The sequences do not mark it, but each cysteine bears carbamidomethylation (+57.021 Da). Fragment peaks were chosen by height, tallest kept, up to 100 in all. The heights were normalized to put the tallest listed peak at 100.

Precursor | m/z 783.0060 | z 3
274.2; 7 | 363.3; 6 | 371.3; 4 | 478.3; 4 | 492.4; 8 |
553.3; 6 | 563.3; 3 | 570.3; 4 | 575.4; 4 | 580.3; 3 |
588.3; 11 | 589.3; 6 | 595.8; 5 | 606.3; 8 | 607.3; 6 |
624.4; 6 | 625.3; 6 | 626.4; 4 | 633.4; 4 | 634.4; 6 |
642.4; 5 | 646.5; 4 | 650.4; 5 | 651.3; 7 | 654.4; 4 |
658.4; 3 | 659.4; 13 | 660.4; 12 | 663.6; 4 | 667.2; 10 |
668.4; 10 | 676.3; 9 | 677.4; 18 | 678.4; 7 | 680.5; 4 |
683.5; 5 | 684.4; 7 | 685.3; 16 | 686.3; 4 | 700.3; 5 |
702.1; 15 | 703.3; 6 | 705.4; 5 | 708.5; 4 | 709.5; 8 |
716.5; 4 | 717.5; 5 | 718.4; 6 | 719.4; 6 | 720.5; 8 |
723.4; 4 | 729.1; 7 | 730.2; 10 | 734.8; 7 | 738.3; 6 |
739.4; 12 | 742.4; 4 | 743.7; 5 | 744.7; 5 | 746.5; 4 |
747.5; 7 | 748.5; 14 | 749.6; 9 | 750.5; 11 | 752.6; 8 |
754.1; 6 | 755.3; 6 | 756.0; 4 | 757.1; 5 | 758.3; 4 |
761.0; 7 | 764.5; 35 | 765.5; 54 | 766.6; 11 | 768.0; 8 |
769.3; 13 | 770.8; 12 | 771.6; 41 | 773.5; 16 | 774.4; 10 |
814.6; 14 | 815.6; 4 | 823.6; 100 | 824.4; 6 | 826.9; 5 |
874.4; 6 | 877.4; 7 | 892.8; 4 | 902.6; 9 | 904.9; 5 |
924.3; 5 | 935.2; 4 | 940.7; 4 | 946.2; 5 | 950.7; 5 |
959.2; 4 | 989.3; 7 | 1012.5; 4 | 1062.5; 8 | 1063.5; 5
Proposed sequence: SNNNNGTPDDQQGQENAETSVK (confidence 0.99)
Calculated mass: 2345.9956 Da
Intensity explained: 20%
Residues whose order the peaks leave open: S1-N5, G6-T7, P8-Q12, G13-Q14, N16-A17, E18-K22
Assignments:
mz,ion
563.3,y5
685.3,b7-NH3
686.3,b7-NH3 isotope
702.1,b7
748.5,y7
823.6,y15++
877.4,y8
902.6,y17++
1062.5,y10
1063.5,y10 isotope

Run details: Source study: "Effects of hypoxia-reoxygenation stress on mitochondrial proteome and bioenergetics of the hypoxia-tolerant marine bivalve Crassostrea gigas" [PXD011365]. Sampled organism(s): Magallana gigas. The sample: material: gill mitochondria; extract: phosphoprotein-enriched mitochondrial proteins. Peptides were generated by digestion with trypsin. Fragments were measured at unit resolution, so match them within 0.5 m/z.